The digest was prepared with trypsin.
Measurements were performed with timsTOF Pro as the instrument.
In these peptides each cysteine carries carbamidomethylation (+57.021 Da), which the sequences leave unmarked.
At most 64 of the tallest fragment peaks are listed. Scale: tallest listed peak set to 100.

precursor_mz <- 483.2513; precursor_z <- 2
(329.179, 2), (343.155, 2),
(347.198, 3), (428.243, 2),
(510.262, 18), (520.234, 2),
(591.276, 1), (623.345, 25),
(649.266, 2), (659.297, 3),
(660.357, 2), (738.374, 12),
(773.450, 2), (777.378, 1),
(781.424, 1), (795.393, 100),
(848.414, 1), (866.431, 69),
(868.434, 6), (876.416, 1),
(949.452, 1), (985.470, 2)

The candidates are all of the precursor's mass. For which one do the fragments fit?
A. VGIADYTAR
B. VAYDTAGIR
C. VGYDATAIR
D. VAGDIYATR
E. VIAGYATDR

(D)

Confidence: 99%
What each peak is: 343.155: b4, 347.198: y3, 510.262: y4, 623.345: y5, 738.374: y6, 777.378: y7-18, 795.393: y7, 848.414: y8-18, 866.431: y8